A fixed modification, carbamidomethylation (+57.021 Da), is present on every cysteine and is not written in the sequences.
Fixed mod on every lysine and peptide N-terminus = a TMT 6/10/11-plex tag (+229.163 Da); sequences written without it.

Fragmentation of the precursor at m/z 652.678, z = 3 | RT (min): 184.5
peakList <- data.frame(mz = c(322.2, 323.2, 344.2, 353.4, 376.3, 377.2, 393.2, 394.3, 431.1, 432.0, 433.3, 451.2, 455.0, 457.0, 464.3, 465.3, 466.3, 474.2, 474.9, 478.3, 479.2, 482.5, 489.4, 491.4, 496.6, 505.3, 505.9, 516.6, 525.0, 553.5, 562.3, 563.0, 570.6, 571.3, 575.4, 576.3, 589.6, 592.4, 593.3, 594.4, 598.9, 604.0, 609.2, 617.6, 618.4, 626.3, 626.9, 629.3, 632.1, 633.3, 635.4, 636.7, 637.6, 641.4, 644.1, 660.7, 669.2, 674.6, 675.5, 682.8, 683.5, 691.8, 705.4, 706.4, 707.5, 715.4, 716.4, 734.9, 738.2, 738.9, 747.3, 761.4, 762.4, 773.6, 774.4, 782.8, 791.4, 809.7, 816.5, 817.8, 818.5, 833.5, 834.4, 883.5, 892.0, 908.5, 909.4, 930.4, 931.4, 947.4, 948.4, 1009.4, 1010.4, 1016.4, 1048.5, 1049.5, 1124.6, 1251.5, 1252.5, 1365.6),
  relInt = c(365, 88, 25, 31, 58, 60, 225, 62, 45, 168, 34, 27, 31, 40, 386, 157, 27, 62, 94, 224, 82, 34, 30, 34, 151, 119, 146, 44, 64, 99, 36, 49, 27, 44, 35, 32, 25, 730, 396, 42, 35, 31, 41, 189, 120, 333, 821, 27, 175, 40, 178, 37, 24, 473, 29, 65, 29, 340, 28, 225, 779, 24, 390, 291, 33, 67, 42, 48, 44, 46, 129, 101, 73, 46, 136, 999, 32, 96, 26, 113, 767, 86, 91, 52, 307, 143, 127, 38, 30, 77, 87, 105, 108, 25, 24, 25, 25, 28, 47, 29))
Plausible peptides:
1. FTPGT(fo)FTNQIQAAFR (confidence 0.55)
2. FT(fo)PGTFTNQIQAAFR (confidence 0.30)
Positional isomers that this scan does not fully resolve.
Explained peaks under the best match:
y2	322.2
b1	377.2
y3	393.2
y3 13C	394.3
y4	464.3
y4 13C	465.3
y8(2+)	474.2
b2	478.3
b2 13C	479.2
b7-H2O(2+)	496.6
b7(2+)	505.3
y9(2+)	525.0
b8-H2O(2+)	553.5
b8(2+)	562.3
b3	575.4
y5	592.4
b9-H2O(2+)	617.6
b9(2+)	626.3
y6	705.4
b11(2+)	747.3
b5	761.4
b12(2+)	782.8
y7-NH3	816.5
b13(2+)	817.8
y7	833.5
b6	908.5
y8	947.4
b7	1009.4
b9	1251.5

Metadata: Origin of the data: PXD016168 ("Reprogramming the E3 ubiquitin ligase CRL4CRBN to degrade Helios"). The sample analysed here came from Homo sapiens. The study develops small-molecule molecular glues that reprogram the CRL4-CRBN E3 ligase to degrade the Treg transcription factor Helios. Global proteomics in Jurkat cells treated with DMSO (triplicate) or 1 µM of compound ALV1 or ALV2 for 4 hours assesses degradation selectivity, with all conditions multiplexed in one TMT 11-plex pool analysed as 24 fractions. Sample details: run type: fraction series; strain: Jurkat; material: cells; health: T-cell acute lymphoblastic leukemia cell line; time: 4 hours; tmt channels: vehicle (DMSO) x3, ALV1 1 µM, ALV2 1 µM; fraction: 4. Enzymatic digestion was performed using trypsin. For these measurements the instrument was Orbitrap Fusion Lumos and fragmentation was done by CID. Expect fragment mass errors of up to 0.5 m/z.